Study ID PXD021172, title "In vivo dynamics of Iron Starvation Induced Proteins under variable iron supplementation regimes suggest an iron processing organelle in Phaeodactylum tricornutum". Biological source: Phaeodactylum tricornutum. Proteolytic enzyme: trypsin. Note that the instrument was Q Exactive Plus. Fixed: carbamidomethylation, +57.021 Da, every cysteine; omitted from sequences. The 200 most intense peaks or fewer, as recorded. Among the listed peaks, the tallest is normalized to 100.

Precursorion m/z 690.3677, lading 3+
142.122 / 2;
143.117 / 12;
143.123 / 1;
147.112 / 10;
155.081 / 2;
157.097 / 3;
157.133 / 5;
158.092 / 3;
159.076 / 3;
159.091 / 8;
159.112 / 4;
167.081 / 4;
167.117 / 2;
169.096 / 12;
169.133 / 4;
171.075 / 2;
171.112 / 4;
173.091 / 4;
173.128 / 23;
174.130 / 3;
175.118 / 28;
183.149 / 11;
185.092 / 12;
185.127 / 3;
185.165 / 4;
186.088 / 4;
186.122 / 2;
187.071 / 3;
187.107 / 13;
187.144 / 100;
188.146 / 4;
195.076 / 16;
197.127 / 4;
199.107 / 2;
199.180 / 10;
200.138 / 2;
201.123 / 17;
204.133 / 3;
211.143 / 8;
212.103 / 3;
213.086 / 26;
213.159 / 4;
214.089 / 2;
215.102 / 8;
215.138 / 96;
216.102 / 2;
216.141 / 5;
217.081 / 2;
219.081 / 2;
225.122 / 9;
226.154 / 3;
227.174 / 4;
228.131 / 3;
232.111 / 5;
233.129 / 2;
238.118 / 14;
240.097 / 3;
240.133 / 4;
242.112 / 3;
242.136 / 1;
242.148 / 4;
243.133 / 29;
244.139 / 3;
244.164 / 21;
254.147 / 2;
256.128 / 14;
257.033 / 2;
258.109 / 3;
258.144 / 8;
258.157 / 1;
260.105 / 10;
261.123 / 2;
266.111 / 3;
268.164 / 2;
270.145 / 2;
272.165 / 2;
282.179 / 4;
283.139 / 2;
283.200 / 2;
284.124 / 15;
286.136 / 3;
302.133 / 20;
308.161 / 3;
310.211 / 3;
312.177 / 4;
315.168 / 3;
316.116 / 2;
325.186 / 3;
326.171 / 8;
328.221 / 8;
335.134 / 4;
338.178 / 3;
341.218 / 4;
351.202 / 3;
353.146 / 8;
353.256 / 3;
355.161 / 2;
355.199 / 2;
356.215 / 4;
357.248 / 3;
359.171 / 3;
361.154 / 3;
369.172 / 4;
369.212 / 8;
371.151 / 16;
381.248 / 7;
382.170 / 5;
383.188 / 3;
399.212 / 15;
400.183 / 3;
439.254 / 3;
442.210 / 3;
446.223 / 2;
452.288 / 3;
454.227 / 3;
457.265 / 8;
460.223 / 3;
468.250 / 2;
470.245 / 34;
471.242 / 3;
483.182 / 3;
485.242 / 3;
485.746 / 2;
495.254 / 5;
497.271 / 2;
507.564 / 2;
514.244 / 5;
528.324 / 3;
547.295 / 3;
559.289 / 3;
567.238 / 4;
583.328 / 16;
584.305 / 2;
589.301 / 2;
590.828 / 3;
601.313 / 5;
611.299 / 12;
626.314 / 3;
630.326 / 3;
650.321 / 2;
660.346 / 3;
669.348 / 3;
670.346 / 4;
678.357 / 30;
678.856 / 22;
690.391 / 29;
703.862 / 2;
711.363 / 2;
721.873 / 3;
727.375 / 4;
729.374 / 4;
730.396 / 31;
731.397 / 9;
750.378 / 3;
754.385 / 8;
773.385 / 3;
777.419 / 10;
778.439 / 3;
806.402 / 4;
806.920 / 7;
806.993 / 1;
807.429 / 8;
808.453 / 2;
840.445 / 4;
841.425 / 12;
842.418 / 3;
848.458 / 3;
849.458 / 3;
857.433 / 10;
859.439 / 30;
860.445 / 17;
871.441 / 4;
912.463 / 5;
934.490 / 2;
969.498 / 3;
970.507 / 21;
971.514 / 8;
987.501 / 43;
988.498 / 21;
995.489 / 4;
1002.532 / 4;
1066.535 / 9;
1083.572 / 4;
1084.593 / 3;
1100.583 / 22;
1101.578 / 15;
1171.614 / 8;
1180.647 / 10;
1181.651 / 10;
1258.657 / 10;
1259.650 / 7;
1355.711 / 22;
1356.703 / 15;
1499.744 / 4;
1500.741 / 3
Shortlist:
1. TLIELGSPSALQEFIASHR (prob. 90%)
Molecular formula: C92H149N25O29 | Theoretical neutral mass: 2068.0953 Da | Mass error: -6.8 ppm | Intensity explained: 56% | Source protein: C2H2-type domain-containing protein (PTTT1_LOCUS8140, A0A8J9S3P4) | Location: 2-20 | Species: Phaeodactylum tricornutum
Assigned peaks:
| m/z | ion |
|---|---|
| 143.117 | internal-LG-CO |
| 157.097 | internal-SP-CO |
| 157.133 | internal-AL-CO |
| 158.092 | y(1)-NH3 |
| 159.076 | internal-SA |
| 167.081 | internal-SP-H2O |
| 171.112 | internal-LG |
| 175.118 | y(1) |
| 185.092 | internal-SP |
| 185.127 | internal-AL |
| 187.144 | a(2) |
| 188.146 | a(2) 13C |
| 197.127 | b(2)-H2O |
| 199.180 | internal-LI-CO |
| 215.138 | b(2) |
| 216.141 | b(2) 13C |
| 225.122 | internal-IE-H2O |
| 227.174 | internal-LI |
| 238.118 | internal-PSA-H2O |
| 240.097 | internal-QE-H2O |
| 240.133 | internal-LGS-H2O |
| 242.112 | internal-GSP |
| 242.148 | internal-LQ |
| 243.133 | internal-IE |
| 256.128 | internal-PSA |
| 258.109 | internal-QE |
| 258.144 | internal-LGS |
| 310.211 | b(3)-H2O |
| 312.177 | y(2) |
| 328.221 | b(3) |
| 355.199 | internal-LGSP |
| 356.215 | internal-LIE |
| 369.212 | internal-PSAL |
| 399.212 | y(3) |
| 439.254 | b(4)-H2O |
| 457.265 | b(4) |
| 470.245 | y(4) |
| 485.242 | y(8)-H2O 2+ |
| 485.746 | y(8)-H2O 2+ 13C |
| 497.271 | internal-PSALQ |
| 583.328 | y(5) |
| 626.314 | internal-PSALQE |
| 669.348 | y(12)-H2O 2+ |
| 678.357 | y(12) 2+ |
| 678.856 | y(12) 2+ 13C |
| 721.873 | y(13) 2+ |
| 730.396 | y(6) |
| 731.397 | y(6) 13C |
| 750.378 | y(14) 2+ |
| 806.920 | y(15) 2+ |
| 807.429 | y(15) 2+ 13C |
| 841.425 | y(7)-H2O |
| 842.418 | y(7)-NH3 |
| 859.439 | y(7) |
| 860.445 | y(7) 13C |
| 871.441 | y(16) 2+ |
| 969.498 | y(8)-H2O |
| 987.501 | y(8) |
| 988.498 | y(8) 13C |
| 1083.572 | y(9)-NH3 |
| 1100.583 | y(9) |
| 1101.578 | y(9) 13C |
| 1171.614 | y(10) |
| 1258.657 | y(11) |
| 1259.650 | y(11) 13C |
| 1355.711 | y(12) |
| 1356.703 | y(12) 13C |
| 1499.744 | y(14) |
| 1500.741 | y(14) 13C |
Likely co-fragmented peptide: TVCVVPAIVAM(ox)ASGIM(ox)VYR/3 at m/z 690.36, with b(2) 201.123, y(2) 338.178, b(3) 361.154, b(4) 460.223, b(5) 559.289, b(7) 727.375, y(6) 754.385, y(8) 912.463